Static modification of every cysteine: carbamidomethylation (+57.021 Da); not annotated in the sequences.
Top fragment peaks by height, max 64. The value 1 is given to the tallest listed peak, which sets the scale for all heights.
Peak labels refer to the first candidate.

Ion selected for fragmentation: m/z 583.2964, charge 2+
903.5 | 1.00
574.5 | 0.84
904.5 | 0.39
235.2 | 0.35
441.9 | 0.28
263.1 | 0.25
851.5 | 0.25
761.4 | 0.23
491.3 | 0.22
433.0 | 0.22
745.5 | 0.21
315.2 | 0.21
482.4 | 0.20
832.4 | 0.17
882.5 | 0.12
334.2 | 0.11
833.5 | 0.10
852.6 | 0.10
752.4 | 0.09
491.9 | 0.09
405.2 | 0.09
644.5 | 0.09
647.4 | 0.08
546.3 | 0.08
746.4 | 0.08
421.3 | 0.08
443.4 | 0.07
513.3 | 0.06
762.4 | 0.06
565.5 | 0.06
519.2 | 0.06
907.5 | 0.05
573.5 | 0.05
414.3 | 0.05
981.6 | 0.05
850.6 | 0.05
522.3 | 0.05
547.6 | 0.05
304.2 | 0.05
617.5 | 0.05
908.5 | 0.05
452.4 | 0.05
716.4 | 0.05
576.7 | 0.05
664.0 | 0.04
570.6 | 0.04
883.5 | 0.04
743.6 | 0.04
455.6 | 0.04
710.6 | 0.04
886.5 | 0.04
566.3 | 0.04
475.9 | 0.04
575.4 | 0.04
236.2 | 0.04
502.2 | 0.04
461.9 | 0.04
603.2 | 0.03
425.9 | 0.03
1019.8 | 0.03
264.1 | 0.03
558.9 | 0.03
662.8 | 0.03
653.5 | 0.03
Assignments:
304.2  y2 +ER
546.3  y4 +IE
647.4  y5 +T
761.4  y6 +N
832.4  y7 +A
903.5  y8 +A
263.1  b2 +YV
334.2  b3 +A
405.2  b4 +A
519.2  b5 +N
315.2  y5-H2O++
886.5  y8-NH3
502.2  b5-NH3
603.2  b6-NH3
716.4  b7-NH3
235.2  a2
491.3  a5
574.5  prec-H2O++
762.4  y6 M+1
833.5  y7 M+1
904.5  y8 M+1
Leading candidate: YVAANTIEER - 0.99
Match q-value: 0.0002 | Species: Chlamydomonas reinhardtii | Precursor neutral mass: 1164.578 Da

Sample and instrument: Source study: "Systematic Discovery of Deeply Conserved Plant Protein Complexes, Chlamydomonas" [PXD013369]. The sample is from Chlamydomonas reinhardtii. Experimental condition: run type: fraction series; strain: UTEX 2337 (cell wall-less); material: whole cells; extract: nuclear extract (CelLytic PN kit); method: size exclusion fractionation (BioSep-SEC-s4000), Orbitrap Fusion; fraction: 27. Proteolysis was carried out with trypsin. Fragment masses are of low resolution, good to about 0.5 m/z.